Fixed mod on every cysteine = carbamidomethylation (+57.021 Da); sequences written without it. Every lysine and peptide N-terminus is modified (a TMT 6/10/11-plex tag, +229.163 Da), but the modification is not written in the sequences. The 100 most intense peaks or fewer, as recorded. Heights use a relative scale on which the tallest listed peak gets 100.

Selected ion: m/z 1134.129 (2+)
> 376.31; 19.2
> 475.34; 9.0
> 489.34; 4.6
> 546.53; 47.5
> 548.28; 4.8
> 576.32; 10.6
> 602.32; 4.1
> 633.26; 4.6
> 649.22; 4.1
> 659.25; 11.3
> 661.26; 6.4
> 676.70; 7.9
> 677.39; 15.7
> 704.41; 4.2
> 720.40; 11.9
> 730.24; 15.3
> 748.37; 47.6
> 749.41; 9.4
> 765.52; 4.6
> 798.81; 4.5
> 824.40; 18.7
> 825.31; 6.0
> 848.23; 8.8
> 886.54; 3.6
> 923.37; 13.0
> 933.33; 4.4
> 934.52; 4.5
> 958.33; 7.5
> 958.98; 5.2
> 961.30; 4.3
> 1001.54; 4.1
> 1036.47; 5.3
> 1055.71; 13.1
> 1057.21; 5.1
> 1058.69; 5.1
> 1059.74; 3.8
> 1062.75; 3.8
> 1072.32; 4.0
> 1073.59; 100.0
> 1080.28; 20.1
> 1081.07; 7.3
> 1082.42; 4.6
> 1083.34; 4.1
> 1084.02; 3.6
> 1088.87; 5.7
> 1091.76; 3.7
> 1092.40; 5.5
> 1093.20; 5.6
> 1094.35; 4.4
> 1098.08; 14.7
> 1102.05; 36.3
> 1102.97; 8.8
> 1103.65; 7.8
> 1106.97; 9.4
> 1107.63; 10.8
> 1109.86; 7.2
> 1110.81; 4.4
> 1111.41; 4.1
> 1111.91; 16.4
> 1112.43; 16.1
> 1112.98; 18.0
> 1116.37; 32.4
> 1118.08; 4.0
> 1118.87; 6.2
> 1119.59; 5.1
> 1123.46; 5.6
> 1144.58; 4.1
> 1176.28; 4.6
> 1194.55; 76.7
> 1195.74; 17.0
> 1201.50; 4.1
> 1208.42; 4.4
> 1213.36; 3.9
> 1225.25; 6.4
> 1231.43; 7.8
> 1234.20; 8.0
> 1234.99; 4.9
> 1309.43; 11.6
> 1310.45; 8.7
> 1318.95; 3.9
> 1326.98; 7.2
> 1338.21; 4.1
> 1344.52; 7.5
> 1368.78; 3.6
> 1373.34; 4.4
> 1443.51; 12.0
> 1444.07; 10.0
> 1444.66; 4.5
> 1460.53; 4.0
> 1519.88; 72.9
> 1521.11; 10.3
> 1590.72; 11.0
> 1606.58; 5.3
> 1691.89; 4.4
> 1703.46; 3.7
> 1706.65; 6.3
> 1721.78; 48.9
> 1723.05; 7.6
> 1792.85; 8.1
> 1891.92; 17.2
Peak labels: 376.31 = y1 | 475.34 = y2 | 489.34 = b3 | 546.53 = y3 | 548.28 = a4 | 576.32 = b4 | 649.22 = a5 | 659.25 = b5-H2O | 661.26 = y4 | 677.39 = b5 | 720.40 = a6 | 730.24 = b6-H2O | 748.37 = b6 | 749.41 = b6+i | 824.40 = y5 | 825.31 = y5+i | 923.37 = y6 | 958.33 = b8 | 1036.47 = y7 | 1073.59 = b9 | 1123.46 = y8 | 1144.58 = b10 | 1194.55 = y9 | 1195.74 = y9+i | 1231.43 = b11 | 1309.43 = y10 | 1310.45 = y10+i | 1344.52 = b12 | 1443.51 = b13 | 1519.88 = y12 | 1590.72 = y13 | 1691.89 = y14 | 1721.78 = b15 | 1792.85 = b16 | 1891.92 = b17
Best hit: TTGSTAPLDASLVYDAVK
Confidence in the match: 99%
Modified residues: only the fixed ones
Share of listed intensity explained: 59%
Bond coverage: 14 of 17
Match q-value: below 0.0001
From protein: C-Jun-amino-terminal kinase-interacting protein 2 (Mapk8ip2, Q9ERE9)
Organism: Mus musculus
Measured neutral mass: 2266.243 Da
Stretches of unproven order: T1-G3, P7-L8

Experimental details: organism=Mus musculus. The study asks how loss of the kinases NDR1 and NDR2 in neurons affects brain proteostasis, endocytosis and autophagy. Hippocampi from five neuron-specific Ndr1/2 double knockout mice and five control littermates at postnatal day 20 were TMT 10-plex labelled and analysed for total proteome and phosphoproteome. Only two runs are deposited: one high-pH fraction of the total proteome acquired with two fragmentation methods. The sample: strain: C57BL/6J background; material: hippocampus; time: postnatal day 20; extract: total proteome (phospho-enrichment flow-through), high-pH reversed-phase fraction; tmt mix: 5 control and 5 Ndr1/2 double knockout hippocampi; fraction: high-pH fraction 4. Proteins were cut into peptides with trypsin. The fragmentation method was CID, and the measurements were made on Orbitrap Eclipse. Low-resolution MS/MS; allow 0.5 m/z on fragment masses.